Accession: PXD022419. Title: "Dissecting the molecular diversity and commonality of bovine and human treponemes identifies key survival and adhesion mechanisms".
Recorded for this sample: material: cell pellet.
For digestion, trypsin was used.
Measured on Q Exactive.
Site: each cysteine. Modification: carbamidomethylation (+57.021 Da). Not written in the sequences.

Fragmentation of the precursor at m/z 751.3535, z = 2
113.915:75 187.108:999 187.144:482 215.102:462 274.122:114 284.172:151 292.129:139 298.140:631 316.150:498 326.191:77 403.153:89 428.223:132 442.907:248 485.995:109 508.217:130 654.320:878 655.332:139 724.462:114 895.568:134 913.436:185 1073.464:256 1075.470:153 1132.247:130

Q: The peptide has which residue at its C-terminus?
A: The residue is lysine (K).

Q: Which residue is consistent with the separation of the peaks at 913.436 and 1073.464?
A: The peaks are 160.028 apart, matching cysteine (C) with carbamidomethylation with residue mass 160.031.

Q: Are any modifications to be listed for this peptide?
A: Modifications to report: none.

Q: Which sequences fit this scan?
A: DVTICSTAPEGSHK [0.99]

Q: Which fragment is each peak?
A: a(2) = 187.108, y(6) = 654.320, b(3)-H2O = 298.140, b(3) = 316.150, b(2) = 215.102, y(10) = 1073.464, y(9) = 913.436, y(2) = 284.172, y(4) = 428.223, internal-PEGSH = 508.217, internal-IC = 274.122

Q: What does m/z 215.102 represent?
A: m/z 215.102 is assigned as b(2), that is, the first 2 residues (DV), charge 1+.